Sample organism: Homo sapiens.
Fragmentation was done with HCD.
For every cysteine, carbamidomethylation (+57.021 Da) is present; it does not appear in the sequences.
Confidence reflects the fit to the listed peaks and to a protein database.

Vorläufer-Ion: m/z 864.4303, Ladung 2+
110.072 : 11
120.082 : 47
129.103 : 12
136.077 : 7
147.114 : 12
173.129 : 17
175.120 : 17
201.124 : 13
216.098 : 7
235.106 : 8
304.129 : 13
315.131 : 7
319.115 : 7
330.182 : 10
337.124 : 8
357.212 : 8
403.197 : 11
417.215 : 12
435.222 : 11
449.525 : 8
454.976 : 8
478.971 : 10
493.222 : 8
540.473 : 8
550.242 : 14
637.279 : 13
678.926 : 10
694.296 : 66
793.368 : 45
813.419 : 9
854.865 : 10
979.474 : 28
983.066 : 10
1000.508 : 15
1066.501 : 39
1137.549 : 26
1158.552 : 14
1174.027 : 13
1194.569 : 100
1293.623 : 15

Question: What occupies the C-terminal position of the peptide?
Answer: K = lysine.

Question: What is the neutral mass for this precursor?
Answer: A neutral mass of 1726.846 Da follows from (m/z − 1.00728) × 2.

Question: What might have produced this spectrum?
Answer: ISFSVGASSVVGSGGSSDK (very strong)

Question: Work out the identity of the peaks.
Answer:
- immonium F, 120.082
- y(1)-H2O, 129.103
- y(1), 147.114
- a(2), 173.129
- b(2), 201.124
- internal GAS, 216.098
- internal SF, 235.106
- b(3)-H2O, 330.182
- b(4)-H2O, 417.215
- b(4), 435.222
- y(5), 493.222
- y(6), 550.242
- y(7), 637.279
- y(8), 694.296
- y(9), 793.368
- y(11), 979.474
- y(12), 1066.501
- y(13), 1137.549
- y(14), 1194.569
- y(15), 1293.623

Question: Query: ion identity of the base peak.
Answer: The ion at m/z 1194.569 is y(14), corresponding to the last 14 residues (GASSVVGSGGSSDK), charge 1+.

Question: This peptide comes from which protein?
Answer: NAD-dependent protein deacetylase sirtuin-3, mitochondrial (SIRT3, Q9NTG7), residues 102 to 120.

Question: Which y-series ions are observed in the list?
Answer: y1, y5, y6, y7, y8, y9, y11, y12, y13, y14 and y15.